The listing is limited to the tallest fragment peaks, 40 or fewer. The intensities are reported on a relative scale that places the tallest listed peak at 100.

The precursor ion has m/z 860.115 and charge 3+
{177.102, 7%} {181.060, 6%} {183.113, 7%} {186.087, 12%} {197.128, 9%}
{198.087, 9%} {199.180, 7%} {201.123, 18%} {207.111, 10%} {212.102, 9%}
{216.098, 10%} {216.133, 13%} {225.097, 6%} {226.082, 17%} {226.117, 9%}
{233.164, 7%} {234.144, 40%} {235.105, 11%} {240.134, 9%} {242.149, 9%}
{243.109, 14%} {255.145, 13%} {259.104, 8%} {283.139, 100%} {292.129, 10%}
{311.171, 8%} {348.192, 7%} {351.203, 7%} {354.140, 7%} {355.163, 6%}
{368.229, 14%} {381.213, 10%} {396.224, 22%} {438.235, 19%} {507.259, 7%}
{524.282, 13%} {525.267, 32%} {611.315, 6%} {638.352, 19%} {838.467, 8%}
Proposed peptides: {"PGQIQSFLLSGNQNQQSILSGFSK": 0.45, "PGQLQSFLLSGNQNQQSILSGFSK": 0.45}
The I/L forms fit the peaks equally well.
Precursor neutral mass: 2577.323 Da
Assigned peaks, assuming the first:
| m/z | ion |
|---|---|
| 283.139 | b3 |
| 234.144 | y2 |
| 525.267 | y5 |
| 396.224 | b4 |
| 638.352 | y6 |
| 438.235 | y4 |
| 201.123 | int(LS) |
| 368.229 | a4 |
| 243.109 | int(NQ) |
| 255.145 | a3 |
| 524.282 | b5 |
| 216.133 | y2-H2O |
| 186.087 | int(GQ) |
| 235.105 | int(SF) |
| 381.213 | y3 |
| 216.098 | int(QS) |
| 207.111 | int(SF-CO) |
| 292.129 | int(SGF) |
| 242.149 | int(QI) |
| 198.087 | int(QS-H2O) |
| 838.467 | y8 |
| 259.104 | int(SGN) |
| 507.259 | b5-NH3 |
| 183.113 | int(LS-H2O) |
| 348.192 | int(SFL) |
| 611.315 | b6 |

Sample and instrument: For digestion, trypsin was used. Fragmentation was carried out by HCD.